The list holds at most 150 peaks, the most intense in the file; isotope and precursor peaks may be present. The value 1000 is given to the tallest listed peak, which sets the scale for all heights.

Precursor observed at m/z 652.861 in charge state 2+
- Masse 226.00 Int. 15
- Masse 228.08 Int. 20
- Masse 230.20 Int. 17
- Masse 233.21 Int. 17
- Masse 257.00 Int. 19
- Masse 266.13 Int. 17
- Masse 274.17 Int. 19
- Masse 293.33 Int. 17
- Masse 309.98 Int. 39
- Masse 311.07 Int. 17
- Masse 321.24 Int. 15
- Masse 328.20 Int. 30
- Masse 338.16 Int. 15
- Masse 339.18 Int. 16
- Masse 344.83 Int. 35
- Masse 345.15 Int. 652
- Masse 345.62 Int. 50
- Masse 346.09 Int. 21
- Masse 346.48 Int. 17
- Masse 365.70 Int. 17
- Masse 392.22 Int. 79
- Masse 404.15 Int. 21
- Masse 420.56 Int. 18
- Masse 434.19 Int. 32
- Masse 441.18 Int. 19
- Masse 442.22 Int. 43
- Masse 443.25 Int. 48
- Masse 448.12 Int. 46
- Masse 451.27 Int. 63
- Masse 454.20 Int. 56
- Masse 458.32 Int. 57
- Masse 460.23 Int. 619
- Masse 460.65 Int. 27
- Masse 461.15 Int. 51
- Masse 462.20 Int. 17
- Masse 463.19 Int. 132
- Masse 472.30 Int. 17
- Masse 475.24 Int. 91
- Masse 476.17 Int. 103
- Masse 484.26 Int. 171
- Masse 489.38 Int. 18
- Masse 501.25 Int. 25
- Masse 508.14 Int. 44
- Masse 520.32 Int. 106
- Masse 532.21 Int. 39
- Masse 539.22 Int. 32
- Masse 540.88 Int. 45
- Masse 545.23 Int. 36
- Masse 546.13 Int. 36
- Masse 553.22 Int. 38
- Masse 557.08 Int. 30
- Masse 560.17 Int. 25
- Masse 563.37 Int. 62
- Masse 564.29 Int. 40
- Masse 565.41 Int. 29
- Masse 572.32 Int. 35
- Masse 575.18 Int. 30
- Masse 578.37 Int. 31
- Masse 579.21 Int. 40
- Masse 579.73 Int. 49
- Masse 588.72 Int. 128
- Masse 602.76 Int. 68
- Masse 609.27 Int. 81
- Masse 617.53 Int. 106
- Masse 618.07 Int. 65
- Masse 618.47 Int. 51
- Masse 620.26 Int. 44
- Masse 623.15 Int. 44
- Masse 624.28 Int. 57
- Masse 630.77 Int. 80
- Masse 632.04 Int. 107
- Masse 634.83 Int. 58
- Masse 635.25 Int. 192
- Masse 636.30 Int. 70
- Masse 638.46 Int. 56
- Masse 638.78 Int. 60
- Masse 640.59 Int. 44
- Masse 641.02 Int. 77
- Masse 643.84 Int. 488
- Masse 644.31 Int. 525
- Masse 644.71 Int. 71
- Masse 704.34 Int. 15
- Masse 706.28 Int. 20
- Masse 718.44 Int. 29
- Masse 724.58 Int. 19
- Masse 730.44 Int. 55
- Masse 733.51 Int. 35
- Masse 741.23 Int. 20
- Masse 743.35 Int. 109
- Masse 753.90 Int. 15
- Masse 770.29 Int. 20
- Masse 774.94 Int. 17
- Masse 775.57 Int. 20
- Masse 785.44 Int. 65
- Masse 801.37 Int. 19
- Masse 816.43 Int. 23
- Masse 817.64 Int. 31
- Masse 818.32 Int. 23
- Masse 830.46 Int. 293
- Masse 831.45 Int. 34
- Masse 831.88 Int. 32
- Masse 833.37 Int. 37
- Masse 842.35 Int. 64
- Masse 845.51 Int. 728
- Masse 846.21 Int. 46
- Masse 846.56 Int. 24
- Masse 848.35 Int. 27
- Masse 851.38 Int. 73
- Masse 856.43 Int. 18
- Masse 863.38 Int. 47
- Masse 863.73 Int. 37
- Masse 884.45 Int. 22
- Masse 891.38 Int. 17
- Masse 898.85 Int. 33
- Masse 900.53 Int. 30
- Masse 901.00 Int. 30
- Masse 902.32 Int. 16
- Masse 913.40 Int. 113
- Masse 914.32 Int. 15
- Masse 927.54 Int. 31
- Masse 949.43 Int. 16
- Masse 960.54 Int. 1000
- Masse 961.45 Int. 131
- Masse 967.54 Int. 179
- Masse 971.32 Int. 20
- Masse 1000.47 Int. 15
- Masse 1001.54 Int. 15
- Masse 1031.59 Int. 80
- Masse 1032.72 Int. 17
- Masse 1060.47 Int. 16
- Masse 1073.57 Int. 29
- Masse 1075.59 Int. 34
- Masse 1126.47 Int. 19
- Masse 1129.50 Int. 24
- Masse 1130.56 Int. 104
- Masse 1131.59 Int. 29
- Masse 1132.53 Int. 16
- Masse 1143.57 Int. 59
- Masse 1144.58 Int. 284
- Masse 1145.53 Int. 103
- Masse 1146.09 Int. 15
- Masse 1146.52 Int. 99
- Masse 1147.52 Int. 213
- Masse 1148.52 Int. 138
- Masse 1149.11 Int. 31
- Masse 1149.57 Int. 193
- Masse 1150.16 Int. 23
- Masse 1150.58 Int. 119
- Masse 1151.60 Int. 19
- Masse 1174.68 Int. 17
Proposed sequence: [+304.2071]-SAGPLDDAVR, 0.99
Mods: a TMTpro tag on the N-terminus
Calculated monoisotopic mass: 1303.7057 Da
Share of listed intensity explained: 42%
Bonds covered: 9 of 9
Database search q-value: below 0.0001
Species: Streptomyces formicae
Measured neutral mass: 1303.707 Da
Interpreted peaks:
328.20 y3-NH3
345.15 y3
392.22 b1
442.22 y4-H2O
443.25 y4-NH3
460.23 y4
463.19 b2
520.32 b3
575.18 y5
617.53 b4
644.31 p-H2O 2+
730.44 b5
785.44 y7
842.35 y8
845.51 b6
913.40 y9
914.32 y9 iso1
960.54 b7
961.45 b7 iso1
1031.59 b8
1032.72 b8 iso1
1130.56 b9
1131.59 b9 iso1

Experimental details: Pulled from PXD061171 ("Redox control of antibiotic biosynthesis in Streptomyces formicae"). Organism of origin: Streptomyces formicae. Experimental condition: material: whole-cell biomass; medium: SFM agar; time: 5 days growth. For digestion, trypsin was used. Acquired on Orbitrap Eclipse with CID. Fragments were measured at unit resolution, so match them within 0.5 m/z.